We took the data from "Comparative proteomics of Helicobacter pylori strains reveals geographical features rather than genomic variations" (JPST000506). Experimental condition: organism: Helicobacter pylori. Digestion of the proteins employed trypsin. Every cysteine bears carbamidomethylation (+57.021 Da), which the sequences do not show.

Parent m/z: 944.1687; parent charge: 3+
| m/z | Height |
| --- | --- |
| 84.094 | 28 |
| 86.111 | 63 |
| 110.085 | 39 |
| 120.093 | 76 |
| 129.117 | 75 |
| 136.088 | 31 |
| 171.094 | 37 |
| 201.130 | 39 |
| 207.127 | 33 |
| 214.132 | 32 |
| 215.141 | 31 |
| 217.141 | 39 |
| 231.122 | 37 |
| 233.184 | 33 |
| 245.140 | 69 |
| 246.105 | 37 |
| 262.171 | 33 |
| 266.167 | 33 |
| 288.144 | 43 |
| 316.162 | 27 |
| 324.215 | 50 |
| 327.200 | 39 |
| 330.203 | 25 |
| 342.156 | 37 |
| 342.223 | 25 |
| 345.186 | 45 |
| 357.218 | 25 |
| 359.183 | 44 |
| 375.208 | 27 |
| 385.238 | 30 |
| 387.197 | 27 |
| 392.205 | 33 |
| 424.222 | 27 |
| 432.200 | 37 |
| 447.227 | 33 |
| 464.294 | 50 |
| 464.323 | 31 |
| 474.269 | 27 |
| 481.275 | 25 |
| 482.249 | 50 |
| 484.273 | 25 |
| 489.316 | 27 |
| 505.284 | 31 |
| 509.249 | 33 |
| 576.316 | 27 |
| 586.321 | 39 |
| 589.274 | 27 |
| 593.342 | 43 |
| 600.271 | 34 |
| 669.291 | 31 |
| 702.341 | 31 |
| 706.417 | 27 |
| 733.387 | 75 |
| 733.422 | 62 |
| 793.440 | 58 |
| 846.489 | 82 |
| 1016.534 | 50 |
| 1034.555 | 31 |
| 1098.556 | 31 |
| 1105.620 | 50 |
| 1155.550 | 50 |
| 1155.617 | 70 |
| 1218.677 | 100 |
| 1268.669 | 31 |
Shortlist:
1. KVNPFFITSALVNMIGGFTSIEFGIK 0.99
Precursor mass error: -10.5 ppm
Bond coverage: 15 of 25
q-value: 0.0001
Measured neutral mass: 2829.484 Da
What each peak is:
464.29: y4
593.34: y5
706.42: y6
793.44: y7
1098.56: y10
1155.62: y11
1268.67: y12
342.22: b3
586.32: b5
733.39: b6
846.49: b7
474.27: b8^2+
1034.56: b9
1105.62: b10
1218.68: b11
576.32: y5-17
345.19: y6-17^2+
324.22: b3-18
1016.53: b9-18
327.20: internal LVN
375.21: internal IGGF
447.23: internal IEFG
505.28: internal PFFI